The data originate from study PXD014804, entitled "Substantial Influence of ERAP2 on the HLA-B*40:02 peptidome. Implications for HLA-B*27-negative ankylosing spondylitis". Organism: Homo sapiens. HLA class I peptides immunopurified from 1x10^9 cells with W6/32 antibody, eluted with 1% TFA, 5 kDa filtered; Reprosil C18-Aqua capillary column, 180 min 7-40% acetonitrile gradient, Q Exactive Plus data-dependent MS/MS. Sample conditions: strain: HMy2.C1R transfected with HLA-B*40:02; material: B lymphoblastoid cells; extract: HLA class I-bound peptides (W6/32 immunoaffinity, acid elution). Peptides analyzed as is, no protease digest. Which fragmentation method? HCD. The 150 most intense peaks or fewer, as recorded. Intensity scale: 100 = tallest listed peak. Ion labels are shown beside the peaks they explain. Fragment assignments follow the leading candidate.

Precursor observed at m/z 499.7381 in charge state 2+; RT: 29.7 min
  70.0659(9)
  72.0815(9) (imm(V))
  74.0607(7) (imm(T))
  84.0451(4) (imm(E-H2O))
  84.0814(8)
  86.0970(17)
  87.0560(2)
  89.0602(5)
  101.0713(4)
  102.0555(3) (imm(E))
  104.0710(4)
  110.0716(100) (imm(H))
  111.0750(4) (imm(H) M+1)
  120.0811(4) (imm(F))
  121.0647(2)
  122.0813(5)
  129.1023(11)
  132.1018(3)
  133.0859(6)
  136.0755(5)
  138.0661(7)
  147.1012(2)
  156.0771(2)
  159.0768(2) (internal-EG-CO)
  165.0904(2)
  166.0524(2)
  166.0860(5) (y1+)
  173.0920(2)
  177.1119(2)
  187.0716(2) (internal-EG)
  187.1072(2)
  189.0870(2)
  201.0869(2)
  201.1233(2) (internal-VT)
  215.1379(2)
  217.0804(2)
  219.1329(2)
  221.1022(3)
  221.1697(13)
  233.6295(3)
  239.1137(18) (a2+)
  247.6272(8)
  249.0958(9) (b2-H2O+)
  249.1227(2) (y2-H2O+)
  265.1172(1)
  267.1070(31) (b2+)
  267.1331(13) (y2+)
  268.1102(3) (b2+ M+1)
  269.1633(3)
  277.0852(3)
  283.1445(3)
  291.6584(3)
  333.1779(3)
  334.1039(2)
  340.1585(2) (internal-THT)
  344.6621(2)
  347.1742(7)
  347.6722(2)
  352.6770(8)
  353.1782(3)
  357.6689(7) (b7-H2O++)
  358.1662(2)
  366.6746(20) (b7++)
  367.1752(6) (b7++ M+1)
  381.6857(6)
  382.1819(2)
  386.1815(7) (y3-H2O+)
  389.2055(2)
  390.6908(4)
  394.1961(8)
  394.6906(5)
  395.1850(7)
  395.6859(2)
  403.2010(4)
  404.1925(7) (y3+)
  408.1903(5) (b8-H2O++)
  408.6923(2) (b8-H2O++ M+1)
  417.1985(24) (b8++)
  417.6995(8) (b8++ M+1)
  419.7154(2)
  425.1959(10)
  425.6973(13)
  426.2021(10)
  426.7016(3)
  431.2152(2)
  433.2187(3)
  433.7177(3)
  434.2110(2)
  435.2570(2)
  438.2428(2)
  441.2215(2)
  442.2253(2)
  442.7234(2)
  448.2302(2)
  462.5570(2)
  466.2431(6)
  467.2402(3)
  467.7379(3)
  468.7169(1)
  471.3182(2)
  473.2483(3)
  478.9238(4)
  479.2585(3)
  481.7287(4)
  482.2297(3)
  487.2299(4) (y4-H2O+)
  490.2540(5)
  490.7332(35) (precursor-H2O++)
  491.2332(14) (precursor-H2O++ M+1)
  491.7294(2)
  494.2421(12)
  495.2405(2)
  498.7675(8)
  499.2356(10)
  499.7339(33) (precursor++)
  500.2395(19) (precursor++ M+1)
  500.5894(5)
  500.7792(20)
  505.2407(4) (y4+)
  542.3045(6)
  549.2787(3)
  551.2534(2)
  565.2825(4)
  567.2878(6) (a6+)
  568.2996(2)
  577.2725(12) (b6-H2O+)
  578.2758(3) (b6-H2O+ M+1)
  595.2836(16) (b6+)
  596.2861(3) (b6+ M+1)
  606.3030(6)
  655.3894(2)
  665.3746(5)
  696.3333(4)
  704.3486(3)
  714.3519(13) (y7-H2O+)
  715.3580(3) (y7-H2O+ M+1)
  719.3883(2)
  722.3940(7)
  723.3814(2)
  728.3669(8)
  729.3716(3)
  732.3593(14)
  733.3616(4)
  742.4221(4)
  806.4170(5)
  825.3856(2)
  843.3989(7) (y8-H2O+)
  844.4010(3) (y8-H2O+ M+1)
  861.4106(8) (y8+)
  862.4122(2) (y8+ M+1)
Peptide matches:
* HEGAVTHTF | 99%
Modifications: none
Chemical formula: C44H63N13O14
Calculated monoisotopic mass: 997.4617 Da
Cleavages seen: 6 of 8
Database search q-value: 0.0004